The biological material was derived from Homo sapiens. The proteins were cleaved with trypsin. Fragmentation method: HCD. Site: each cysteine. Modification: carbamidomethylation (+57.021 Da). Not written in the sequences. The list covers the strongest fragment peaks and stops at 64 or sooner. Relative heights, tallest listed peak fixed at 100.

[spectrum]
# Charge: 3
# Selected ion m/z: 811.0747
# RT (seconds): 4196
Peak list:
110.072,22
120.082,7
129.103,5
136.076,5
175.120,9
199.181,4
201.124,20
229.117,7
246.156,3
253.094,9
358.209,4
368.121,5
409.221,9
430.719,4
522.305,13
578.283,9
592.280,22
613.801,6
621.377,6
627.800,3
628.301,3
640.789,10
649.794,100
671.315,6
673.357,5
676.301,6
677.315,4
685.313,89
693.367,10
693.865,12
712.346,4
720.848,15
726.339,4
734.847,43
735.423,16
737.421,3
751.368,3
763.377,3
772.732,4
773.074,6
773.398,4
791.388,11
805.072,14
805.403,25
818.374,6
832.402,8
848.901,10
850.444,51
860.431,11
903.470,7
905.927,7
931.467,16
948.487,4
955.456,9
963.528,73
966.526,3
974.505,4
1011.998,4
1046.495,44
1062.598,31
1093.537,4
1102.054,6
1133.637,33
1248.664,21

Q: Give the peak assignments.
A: 175.120 = y1 +R, 246.156 = y2 +A, 409.221 = y3 +Y, 522.305 = y4 +L, 621.377 = y5 +V, 735.423 = y6 +N, 850.444 = y7 +D, 963.528 = y8 +L, 1062.598 = y9 +V, 1133.637 = y10 +A, 1248.664 = y11 +D, 693.367 = y12++ +H, 1102.054 = y19++, 772.732 = y20+++ +I, 229.117 = b2 +DI, 832.402 = b7, 931.467 = b8 +V, 1046.495 = b9 +D, 592.280 = b10++ +H, 649.794 = b11++ +D, 685.313 = b12++ +A, 734.847 = b13++ +V, 791.388 = b14++ +L, 848.901 = b15++ +D, 905.927 = b16++ +N, 955.456 = b17++ +V, 1011.998 = b18++ +L, 1093.537 = b19++ +Y, 640.789 = b11-H2O++, 676.301 = b12-H2O++, 726.339 = b13-NH3++, 201.124 = a2, 903.470 = a8, 805.072 = precursor-H2O+++, 805.403 = precursor-NH3+++, 253.094 = int(DH), 368.121 = int(DHD), 110.072 = H immonium, 120.082 = F immonium, 136.076 = Y immonium, 693.865 = y12++ iso1

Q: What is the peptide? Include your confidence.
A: DIADRFNVDHDAVLDNVLYAR - 0.99